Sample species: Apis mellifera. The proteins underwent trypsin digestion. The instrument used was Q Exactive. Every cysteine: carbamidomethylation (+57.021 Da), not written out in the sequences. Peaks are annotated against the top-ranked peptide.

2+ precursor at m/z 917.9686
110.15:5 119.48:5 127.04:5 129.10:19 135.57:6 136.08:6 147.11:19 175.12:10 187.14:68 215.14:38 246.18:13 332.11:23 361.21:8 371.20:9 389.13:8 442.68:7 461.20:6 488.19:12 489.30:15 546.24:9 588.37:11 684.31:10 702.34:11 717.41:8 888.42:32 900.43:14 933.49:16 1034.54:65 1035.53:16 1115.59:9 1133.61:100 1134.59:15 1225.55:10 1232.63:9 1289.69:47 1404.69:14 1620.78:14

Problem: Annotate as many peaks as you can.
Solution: y1 at 147.11, y2 at 246.18, y3 at 361.21, y4 at 489.30, y5 at 588.37, y6 at 717.41, y8 at 933.49, y9 at 1034.54, y10 at 1133.61, y12 at 1289.69, y15 at 1620.78, b2 at 215.14, b5 at 546.24, b7 at 702.34, y1-H2O at 129.10, y10-H2O at 1115.59, a2 at 187.14, internal TDD at 332.11, internal TDDG at 389.13

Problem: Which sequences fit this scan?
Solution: TLTDDGVVTSEEVKDVK, 0.99

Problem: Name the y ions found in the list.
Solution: y1, y2, y3, y4, y5, y6, y8, y9, y10, y12 and y15.

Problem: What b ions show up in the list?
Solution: b2, b5 and b7.